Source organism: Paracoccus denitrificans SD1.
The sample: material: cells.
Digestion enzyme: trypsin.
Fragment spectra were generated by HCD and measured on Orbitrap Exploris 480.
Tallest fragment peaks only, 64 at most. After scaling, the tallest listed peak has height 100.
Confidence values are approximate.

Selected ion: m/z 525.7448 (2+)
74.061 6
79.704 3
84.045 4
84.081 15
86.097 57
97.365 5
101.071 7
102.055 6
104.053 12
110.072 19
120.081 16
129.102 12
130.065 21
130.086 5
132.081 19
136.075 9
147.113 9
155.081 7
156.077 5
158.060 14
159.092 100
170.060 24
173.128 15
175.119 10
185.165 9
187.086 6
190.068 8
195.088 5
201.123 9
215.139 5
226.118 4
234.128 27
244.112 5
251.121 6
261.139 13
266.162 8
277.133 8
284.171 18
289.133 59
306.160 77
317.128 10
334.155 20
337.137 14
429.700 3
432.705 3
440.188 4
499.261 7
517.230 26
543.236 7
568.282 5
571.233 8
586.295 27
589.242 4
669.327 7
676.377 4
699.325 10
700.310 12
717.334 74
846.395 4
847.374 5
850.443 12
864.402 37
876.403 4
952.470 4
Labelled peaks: y1+ at 147.113, y2+ at 284.171, y4+ at 499.261, y5+ at 586.295, y6+ at 717.334, y7+ at 864.402, y7++ at 432.705, b2+ at 334.155, y1-H2O+ at 129.102, y1-NH3+ at 130.086, y2-H2O+ at 266.162, y5-H2O+ at 568.282, y6-H2O+ at 699.325, y6-NH3+ at 700.310, y7-H2O+ at 846.395, y7-NH3+ at 847.374, a2+ at 306.160, p-NH3++ at 517.230, internal-STNH at 440.188, imm(T) at 74.061, imm(K-NH3) at 84.081, imm(M) at 104.053, imm(H) at 110.072, imm(F) at 120.081, imm(W) at 159.092
Matches:
#1 WFMSTNHK 99%
Modified residues: none; Precursor error: -0.2 ppm; Intensity explained: 54%; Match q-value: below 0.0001; Precursor neutral mass: 1049.475 Da; Residues whose order the peaks leave open: T5-N6